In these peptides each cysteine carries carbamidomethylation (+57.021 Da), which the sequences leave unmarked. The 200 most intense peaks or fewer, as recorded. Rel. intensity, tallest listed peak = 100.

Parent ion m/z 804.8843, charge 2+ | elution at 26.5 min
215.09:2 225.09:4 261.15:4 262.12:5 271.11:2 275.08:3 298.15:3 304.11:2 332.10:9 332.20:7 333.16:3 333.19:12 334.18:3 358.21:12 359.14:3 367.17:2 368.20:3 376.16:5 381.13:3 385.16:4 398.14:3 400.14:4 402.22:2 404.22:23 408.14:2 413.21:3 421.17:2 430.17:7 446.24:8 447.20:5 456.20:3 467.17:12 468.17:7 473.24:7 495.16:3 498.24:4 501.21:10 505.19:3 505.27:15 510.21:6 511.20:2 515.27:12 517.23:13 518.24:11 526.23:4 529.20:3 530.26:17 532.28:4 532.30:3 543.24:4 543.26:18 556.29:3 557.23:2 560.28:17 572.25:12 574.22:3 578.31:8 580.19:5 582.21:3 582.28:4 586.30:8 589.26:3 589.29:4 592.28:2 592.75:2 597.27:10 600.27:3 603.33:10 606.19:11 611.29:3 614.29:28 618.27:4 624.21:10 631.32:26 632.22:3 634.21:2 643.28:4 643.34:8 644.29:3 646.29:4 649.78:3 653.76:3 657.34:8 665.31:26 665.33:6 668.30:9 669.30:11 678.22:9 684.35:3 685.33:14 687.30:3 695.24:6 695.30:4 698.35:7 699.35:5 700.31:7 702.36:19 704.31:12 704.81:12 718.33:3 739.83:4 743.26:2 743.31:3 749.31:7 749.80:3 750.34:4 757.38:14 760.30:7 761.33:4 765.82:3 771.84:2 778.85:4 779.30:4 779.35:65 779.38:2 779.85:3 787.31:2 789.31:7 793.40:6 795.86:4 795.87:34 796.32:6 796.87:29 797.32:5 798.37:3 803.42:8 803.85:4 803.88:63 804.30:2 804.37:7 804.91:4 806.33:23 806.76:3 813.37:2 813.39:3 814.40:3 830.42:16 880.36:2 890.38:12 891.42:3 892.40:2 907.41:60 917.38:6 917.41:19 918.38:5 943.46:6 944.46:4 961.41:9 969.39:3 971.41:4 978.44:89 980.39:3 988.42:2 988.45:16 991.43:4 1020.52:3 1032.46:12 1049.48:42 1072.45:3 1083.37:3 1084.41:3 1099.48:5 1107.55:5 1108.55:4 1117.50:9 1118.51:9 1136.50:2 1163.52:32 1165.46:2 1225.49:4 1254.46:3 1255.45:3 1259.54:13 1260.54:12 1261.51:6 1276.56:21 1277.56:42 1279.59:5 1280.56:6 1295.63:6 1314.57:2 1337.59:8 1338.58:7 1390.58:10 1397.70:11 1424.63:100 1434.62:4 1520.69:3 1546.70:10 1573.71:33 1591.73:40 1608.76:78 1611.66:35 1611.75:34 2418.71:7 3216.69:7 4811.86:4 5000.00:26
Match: AIFNNAAQNCTAGTR (very strong, 99%)
PTMs: only the fixed ones; Theoretical neutral mass: 1607.7474 Da; Error: +4.1 ppm; Bond coverage: 11 of 14
Fragment ions: internal FN at 262.12 | internal NC at 275.08 | b(3)+ at 332.20 | y(3)+ at 333.19 | internal FNN at 376.16 | y(4)+ at 404.22 | b(4)+ at 446.24 | internal FNNA at 447.20 | y(5)+ at 505.27 | a(5)+ at 532.28 | b(5)-NH3+ at 543.26 | b(5)+ at 560.28 | a(6)+ at 603.33 | b(6)-NH3+ at 614.29 | b(6)+ at 631.32 | y(6)+ at 665.31 | b(7)-H2O+ at 684.35 | b(7)-NH3+ at 685.33 | b(7)+ at 702.36 | y(13)-NH3++ at 704.31 | y(13)-NH3++ 13C at 704.81 | y(7)-H2O+ at 761.33 | y(7)+ at 779.35 | prec-H2O++ at 795.87 | b(8)-NH3+ at 813.39 | b(8)+ at 830.42 | y(8)-NH3+ at 890.38 | y(8)+ at 907.41 | y(9)-NH3+ at 961.41 | y(9)+ at 978.44 | y(10)-NH3+ at 1032.46 | y(10)+ at 1049.48 | y(11)+ at 1163.52 | b(12)-NH3+ at 1259.54 | b(12)-NH3+ 13C at 1260.54 | b(12)+ at 1276.56 | y(12)+ at 1277.56 | y(13)+ at 1424.63 | y(14)-NH3+ at 1520.69 | prec+ at 1608.76

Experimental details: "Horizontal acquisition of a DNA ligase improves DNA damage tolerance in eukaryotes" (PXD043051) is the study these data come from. Organism of origin: Adineta vaga. Sample details: material: whole animal soluble protein extract. The peptides result from digestion with trypsin. The mass spectrometer was timsTOF Pro.